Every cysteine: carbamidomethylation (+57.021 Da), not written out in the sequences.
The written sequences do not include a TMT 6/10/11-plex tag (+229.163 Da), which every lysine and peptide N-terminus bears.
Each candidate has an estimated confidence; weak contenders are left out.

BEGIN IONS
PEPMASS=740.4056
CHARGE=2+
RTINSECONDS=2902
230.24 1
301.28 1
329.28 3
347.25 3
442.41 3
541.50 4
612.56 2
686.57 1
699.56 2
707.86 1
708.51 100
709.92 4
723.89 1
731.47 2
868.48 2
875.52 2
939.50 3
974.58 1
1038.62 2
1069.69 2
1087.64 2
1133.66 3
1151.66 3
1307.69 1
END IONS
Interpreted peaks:
m/z 541.50: b3
m/z 1151.66: y11
m/z 442.41: b2
m/z 347.25: y3
m/z 939.50: y9
m/z 612.56: b4
m/z 699.56: b5
m/z 1038.62: y10
m/z 868.48: y8
m/z 301.28: a1
Top candidate: VLVASATM(ox)DTAR
Assignment confidence: confident, 99%
Chemical formula: C59[13C]4H111N16[15N]O21S
Calculated monoisotopic mass: 1478.7966 Da
Explained intensity: 17%
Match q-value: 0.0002
Organism: Homo sapiens
Neutral mass: 1478.797 Da
Stretches of unproven order: A6-D9, T10-R12

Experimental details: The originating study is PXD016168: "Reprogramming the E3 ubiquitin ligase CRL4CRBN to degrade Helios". This one is from Homo sapiens. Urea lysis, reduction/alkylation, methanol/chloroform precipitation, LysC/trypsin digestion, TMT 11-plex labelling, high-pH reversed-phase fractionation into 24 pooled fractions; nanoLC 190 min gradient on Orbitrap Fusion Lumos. The sample: run type: fraction series; strain: Jurkat; material: cells; health: T-cell acute lymphoblastic leukemia cell line; time: 4 hours; tmt channels: vehicle (DMSO) x3, ALV1 1 µM, ALV2 1 µM; fraction: 16. Peptides were produced with trypsin as the protease. Tandem mass spectra were obtained on Orbitrap Fusion Lumos by means of CID fragmentation. Low-resolution MS/MS; allow 0.5 m/z on fragment masses.